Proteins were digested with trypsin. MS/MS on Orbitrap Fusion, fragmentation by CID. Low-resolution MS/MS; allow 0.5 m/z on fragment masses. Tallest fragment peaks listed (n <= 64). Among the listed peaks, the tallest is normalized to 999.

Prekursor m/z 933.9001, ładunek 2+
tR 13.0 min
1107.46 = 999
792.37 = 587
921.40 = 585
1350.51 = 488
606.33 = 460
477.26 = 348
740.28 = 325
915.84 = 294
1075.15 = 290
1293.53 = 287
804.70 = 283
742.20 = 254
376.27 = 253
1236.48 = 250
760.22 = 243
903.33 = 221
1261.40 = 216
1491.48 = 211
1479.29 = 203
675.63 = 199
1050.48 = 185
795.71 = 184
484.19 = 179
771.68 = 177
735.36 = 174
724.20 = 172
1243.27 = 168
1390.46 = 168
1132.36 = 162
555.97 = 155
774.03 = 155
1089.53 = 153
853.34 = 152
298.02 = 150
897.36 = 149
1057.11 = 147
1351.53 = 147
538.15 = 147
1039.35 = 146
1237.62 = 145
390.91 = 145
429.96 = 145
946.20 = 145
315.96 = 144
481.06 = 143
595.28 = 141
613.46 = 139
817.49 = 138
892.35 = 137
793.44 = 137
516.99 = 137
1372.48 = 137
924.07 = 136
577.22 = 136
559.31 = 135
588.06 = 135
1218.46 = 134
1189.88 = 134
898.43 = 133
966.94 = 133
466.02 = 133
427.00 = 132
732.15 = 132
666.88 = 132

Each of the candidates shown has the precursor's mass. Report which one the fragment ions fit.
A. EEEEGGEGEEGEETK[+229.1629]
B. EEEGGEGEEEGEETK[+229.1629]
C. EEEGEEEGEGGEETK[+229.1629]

Option A.

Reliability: almost certain, 99%
Labelled peaks: 376.27 -> y1, 477.26 -> y2, 516.99 -> b4 or y7-H2O^2, 606.33 -> y3, 735.36 -> y4, 740.28 -> y12^2, 742.20 -> b7-H2O, 760.22 -> b7, 792.37 -> y5, 793.44 -> y5 iso1, 921.40 -> y6, 946.20 -> b9, 1050.48 -> y7, 1107.46 -> y8, 1132.36 -> b11, 1218.46 -> y9-H2O, 1236.48 -> y9, 1237.62 -> y9 iso1, 1243.27 -> b12-H2O, 1261.40 -> b12, 1293.53 -> y10, 1350.51 -> y11, 1351.53 -> y11 iso1, 1372.48 -> b13-H2O, 1390.46 -> b13, 1491.48 -> b14